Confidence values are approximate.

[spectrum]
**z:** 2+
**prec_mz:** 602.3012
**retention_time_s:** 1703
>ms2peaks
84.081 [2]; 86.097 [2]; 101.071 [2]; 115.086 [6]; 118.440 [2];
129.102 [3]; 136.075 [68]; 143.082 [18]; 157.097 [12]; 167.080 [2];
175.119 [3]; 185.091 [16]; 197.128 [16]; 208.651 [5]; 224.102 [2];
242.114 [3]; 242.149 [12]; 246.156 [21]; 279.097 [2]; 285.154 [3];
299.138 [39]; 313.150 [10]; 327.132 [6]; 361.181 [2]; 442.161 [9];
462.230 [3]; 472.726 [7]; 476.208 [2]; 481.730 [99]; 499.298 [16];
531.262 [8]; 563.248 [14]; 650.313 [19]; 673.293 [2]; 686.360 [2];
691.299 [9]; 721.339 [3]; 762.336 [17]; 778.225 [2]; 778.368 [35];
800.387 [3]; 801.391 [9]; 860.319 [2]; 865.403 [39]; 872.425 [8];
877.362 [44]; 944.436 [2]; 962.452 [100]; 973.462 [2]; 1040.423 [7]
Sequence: AAVPSGASTGTRE
Match confidence: 99%
Modifications: none
Error: -1.1 ppm
Share of listed intensity explained: 57%
Bond coverage: 7 of 12
Protein match: Enolase (eno, A0A9R0P5Q3)
Protein's organism: Amycolatopsis mediterranei
Termini: one end was not made by the enzyme
Identified fragments: y10 (962.452), y10^2 (481.730), y9 (865.403), y8 (778.368), y6 (650.313), b2 (143.082), internal VP (197.128), internal PS (185.091), b3 (242.149), internal PS-28 (157.097), internal PSGA (313.150), y11^2 (531.262), y10-18^2 (472.726), a2 (115.086), y7 (721.339), internal PSG (242.114), y4 (462.230), y10-18 (944.436), internal PSG-18 (224.102), y7^2 (361.181), internal PS-18 (167.080)

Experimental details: The sample was prepared from Amycolatopsis mediterranei S699. Sample conditions: material: cells. Cleaved with trypsin. Data acquired on Q Exactive.